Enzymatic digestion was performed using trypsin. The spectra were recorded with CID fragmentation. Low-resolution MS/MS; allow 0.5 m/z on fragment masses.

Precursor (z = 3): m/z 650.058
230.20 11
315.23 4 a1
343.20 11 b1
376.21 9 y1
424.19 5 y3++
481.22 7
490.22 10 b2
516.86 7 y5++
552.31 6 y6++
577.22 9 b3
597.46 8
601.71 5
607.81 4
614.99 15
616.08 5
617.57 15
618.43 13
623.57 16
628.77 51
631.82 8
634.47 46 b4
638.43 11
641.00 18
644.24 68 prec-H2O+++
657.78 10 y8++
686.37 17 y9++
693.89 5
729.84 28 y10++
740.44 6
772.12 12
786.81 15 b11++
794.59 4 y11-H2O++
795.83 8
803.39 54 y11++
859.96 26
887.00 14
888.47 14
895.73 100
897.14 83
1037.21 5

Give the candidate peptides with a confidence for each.
(+229.16)-LFSGPNAANNK(+229.16)K(+229.16), 99%

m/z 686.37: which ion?
m/z 686.37 corresponds to y9++, i.e. the last 9 residues (GPNAANNKK), charge 2+.

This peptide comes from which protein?
Spermatid perinuclear RNA-binding protein (Strbp, Q91WM1), residues 574 to 585.

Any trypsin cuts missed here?
The sequence shows 1: after K11.

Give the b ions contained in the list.
b1, b2, b3, b4 and b11.